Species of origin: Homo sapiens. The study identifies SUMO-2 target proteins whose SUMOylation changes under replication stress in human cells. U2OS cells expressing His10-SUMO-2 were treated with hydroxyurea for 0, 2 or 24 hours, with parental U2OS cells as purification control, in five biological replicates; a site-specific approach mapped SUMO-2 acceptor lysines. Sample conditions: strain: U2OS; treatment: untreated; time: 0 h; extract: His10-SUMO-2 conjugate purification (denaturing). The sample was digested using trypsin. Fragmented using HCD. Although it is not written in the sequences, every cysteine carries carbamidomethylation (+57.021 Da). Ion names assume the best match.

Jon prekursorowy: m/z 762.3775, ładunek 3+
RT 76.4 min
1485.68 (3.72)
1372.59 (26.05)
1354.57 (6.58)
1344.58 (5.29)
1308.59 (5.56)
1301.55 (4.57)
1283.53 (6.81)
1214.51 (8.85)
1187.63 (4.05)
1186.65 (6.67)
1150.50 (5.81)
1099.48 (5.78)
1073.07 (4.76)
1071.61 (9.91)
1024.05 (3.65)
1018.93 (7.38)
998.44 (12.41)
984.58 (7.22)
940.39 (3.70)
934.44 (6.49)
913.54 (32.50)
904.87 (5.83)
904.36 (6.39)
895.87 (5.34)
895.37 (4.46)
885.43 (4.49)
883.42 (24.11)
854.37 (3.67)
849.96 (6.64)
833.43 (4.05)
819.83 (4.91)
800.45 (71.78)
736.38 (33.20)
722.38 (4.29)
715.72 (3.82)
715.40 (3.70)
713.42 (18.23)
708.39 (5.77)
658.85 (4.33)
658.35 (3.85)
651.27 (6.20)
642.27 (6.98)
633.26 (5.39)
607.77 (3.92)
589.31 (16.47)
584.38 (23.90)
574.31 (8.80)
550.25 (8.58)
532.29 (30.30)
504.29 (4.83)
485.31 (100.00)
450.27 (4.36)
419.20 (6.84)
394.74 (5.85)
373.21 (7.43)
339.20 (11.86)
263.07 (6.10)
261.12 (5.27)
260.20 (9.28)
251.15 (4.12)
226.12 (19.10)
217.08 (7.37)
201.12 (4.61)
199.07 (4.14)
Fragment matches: 260.20: y2 | 485.31: y4 | 584.38: y5 | 713.42: y6 | 800.45: y7 | 913.54: y8 | 984.58: y9 | 1071.61: y10 | 419.20: b3 | 532.29: b4 | 589.31: b5 | 736.38: b6 | 883.42: b7 | 998.44: b8 | 550.25: b9^2+ | 1214.51: b10 | 607.77: b10^2+ | 1301.55: b11 | 651.27: b11^2+ | 1372.59: b12 | 1485.68: b13 | 934.44: b8-CH4SO | 1283.53: b11-H2O | 642.27: b11-H2O^2+ | 1308.59: b12-CH4SO | 1354.57: b12-H2O | 504.29: a4 | 708.39: a6 | 1344.58: a12 | 199.07: int DT-H2O | 201.12: int LS | 217.08: int DT | 226.12: int PQ | 263.07: int M(+15.99)D | 339.20: int PQL
Suggested sequence: RDFLGFM(+15.99)DTDSALSEVPQLK
How sure: 99%
Other contenders: none
Mass error: +2.7 ppm; Cleavages seen: 15 of 19; Protein match: MAX gene-associated protein (MGA, Q8IWI9); Taxon: Homo sapiens; Measured neutral mass: 2284.111 Da; Order not shown by the fragments: R1-F3, P17-Q18, L19-K20